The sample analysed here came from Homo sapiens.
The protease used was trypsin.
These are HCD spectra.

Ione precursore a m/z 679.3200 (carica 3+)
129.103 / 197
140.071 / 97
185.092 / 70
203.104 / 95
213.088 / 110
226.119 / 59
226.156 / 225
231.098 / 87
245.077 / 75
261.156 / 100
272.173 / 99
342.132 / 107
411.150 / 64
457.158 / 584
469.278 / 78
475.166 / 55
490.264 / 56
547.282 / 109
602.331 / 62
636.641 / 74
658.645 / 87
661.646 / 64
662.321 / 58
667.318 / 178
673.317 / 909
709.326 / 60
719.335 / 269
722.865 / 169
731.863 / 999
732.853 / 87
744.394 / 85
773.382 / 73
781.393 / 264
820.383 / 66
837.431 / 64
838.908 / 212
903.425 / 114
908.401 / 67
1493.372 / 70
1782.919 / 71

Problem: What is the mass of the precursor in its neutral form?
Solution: In daltons, 2034.938, from (m/z − 1.00728) × 3.

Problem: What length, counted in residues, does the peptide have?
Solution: A total of 19 residues.

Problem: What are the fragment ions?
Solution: 261.156: y2+ | 490.264: y4+ | 547.282: y5+ | 662.321: y6+ | 719.335: y7+ | 820.383: y8+ | 731.863: y14++ | 781.393: y15++ | 838.908: y16++ | 903.425: y17++ | 231.098: b2+ | 475.166: b4+ | 129.103: y1-H2O+ | 722.865: y14-H2O++ | 213.088: b2-H2O+ | 342.132: b3-H2O+ | 457.158: b4-H2O+ | 203.104: a2+ | 673.317: parent-H2O+++ | 226.156: int PK | 245.077: int ED | 469.278: int PKDK

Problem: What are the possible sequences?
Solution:
- ETEDVPKDKSSTGDGTQNK, probability 0.99

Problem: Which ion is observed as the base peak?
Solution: The peak at m/z 731.863 is the ion y14++, which here means the last 14 residues (PKDKSSTGDGTQNK), charge 2+.

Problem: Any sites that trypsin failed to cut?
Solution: Cleavage did not occur after K7 and K9; the total is 2.

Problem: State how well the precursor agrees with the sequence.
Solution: Taking 679.3187 as the calculated m/z, the error equals +2.0 ppm.

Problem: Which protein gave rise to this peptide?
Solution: mRNA cap guanine-N(7) methyltransferase (RNMT, O43148), residues 108 to 126.